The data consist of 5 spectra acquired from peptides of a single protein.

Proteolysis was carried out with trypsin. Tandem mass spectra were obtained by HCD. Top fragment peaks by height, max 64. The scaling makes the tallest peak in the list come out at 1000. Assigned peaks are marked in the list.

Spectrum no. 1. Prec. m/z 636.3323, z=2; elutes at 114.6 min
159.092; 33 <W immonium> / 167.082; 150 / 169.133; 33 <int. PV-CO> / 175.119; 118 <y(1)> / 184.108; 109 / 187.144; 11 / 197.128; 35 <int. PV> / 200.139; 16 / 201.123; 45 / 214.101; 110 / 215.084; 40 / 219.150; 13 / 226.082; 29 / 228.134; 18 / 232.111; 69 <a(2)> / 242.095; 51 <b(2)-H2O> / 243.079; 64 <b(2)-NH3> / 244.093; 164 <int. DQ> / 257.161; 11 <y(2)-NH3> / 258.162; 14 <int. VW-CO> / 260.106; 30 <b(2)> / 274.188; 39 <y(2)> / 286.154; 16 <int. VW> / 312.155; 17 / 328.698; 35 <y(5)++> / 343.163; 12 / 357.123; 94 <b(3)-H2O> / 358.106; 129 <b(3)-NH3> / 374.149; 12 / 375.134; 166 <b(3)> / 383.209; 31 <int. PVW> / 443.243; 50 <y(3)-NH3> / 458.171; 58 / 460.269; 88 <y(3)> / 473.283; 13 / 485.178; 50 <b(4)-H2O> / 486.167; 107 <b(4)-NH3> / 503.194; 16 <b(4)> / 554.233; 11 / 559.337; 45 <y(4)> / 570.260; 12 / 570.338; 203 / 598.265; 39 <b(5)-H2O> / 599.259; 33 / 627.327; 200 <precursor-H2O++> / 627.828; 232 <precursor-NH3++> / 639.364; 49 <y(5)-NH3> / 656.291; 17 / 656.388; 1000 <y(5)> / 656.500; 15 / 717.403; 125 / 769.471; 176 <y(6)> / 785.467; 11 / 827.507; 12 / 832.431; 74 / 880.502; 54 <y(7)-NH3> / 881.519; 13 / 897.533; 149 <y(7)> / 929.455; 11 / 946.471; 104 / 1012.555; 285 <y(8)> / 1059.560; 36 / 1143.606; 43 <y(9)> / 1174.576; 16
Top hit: QMDQLPVWVR - almost certain
Probable second peptide in the scan: VDLNDFPANLR, 2+, precursor 637.33. Ions: 473.283 y(4), 570.338 y(5), 717.403 y(6), 832.431 y(7), 946.471 y(8), 1059.560 y(9)

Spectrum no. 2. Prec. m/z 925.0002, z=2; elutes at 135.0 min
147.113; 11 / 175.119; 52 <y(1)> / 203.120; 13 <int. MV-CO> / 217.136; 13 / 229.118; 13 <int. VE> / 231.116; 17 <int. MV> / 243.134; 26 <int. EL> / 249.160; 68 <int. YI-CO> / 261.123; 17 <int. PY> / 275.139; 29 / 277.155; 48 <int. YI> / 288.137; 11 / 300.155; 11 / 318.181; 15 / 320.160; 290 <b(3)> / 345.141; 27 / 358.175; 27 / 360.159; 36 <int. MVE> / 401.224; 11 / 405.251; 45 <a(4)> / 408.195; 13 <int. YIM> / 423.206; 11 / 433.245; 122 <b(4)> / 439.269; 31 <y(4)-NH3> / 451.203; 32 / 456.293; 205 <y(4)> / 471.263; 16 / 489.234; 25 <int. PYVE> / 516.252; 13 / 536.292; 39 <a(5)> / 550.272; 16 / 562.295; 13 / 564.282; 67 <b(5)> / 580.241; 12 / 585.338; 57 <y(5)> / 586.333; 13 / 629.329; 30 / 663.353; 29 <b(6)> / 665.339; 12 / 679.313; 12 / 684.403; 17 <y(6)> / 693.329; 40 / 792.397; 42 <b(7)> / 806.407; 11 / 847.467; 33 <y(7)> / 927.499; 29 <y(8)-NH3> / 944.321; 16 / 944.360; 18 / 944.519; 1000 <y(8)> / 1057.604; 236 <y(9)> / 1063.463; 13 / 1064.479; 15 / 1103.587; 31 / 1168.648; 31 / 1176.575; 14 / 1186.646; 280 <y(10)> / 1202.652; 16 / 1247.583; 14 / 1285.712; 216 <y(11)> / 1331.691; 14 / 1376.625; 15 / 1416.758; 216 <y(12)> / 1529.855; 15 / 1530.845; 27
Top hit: GVYIMVELPYVEPLAR - almost certain

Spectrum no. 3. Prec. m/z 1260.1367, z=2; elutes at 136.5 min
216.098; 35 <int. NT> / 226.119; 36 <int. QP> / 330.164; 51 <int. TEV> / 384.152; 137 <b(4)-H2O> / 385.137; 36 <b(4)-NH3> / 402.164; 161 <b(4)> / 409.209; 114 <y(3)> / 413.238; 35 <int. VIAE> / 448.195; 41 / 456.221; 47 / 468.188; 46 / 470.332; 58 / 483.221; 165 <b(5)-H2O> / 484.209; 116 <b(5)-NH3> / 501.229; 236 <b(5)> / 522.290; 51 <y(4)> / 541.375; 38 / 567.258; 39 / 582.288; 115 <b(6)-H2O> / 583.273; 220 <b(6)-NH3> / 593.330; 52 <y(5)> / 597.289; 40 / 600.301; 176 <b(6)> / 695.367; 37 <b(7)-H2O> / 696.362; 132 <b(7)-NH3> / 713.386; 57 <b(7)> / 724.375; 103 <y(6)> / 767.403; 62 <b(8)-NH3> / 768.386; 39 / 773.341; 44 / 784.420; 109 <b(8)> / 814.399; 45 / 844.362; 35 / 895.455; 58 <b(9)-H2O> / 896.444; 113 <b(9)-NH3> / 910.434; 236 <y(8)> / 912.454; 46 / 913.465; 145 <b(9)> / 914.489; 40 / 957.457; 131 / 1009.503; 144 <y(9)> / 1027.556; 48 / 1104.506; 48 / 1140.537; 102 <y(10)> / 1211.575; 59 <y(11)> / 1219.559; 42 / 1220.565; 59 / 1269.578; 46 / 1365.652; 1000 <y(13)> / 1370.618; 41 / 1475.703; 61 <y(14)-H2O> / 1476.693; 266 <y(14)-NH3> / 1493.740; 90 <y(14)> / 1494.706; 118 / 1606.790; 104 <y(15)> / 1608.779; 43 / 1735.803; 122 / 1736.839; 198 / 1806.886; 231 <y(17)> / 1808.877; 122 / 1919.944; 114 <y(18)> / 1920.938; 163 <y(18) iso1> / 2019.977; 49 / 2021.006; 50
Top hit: GNTEVVIAEIQPGAMVGEMALFDK - highly likely

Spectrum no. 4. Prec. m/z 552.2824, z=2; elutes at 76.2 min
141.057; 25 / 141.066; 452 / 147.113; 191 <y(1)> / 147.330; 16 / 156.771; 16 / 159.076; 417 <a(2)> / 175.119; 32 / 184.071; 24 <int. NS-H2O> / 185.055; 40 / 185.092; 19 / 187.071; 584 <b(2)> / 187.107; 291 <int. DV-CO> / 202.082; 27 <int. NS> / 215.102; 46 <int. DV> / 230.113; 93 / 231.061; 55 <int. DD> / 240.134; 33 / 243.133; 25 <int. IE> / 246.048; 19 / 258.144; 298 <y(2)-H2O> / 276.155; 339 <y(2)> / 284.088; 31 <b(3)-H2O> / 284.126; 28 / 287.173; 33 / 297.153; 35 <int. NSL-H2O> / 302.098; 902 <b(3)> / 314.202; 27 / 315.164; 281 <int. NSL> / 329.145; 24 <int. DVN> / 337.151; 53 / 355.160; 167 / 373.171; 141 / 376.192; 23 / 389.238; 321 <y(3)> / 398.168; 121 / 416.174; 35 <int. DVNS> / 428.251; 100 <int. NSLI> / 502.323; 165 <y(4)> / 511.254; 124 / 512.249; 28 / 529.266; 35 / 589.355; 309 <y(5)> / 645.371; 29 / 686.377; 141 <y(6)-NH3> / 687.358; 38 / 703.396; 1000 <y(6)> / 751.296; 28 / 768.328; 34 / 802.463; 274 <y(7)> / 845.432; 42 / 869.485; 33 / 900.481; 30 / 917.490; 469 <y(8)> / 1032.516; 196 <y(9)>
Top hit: ADDVNSLIEK - almost certain

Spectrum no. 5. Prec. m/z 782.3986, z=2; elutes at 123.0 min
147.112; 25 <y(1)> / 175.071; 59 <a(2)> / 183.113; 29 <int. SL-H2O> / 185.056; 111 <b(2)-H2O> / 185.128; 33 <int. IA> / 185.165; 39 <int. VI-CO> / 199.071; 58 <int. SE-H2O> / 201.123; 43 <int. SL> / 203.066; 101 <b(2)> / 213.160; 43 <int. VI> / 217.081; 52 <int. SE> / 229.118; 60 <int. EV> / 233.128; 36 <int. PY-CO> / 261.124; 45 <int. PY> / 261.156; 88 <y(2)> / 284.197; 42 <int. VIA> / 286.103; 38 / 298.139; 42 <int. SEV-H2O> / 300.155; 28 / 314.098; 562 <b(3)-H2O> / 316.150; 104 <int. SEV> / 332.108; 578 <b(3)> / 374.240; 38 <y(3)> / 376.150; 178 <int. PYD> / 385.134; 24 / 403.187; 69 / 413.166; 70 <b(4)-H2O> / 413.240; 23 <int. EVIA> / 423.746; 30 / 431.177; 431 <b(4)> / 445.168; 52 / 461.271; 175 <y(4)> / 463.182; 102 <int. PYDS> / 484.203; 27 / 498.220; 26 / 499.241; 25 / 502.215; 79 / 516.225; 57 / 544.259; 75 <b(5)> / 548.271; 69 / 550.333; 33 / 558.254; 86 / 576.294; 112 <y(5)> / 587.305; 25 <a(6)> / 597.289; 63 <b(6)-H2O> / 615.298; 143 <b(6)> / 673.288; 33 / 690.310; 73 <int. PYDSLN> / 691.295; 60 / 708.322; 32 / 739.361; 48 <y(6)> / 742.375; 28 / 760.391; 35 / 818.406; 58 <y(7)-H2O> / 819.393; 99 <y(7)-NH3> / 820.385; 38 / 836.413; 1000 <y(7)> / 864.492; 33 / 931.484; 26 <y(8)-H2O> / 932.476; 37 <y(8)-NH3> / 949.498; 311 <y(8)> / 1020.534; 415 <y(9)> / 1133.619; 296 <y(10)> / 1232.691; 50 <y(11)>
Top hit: DSEVIALPYDSLNK - almost certain

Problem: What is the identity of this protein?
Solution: Porin (B9G79_08655, A0A1Z3N835, Bdellovibrio bacteriovorus).

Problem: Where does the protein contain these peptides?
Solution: GNTEVVIAEIQPGAMVGEMALFDK (38-61), DSEVIALPYDSLNK (73-86), QMDQLPVWVR (87-96), ADDVNSLIEK (278-287), GVYIMVELPYVEPLAR (299-314).

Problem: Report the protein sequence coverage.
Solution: 74 of 327 amino acid residues (23%).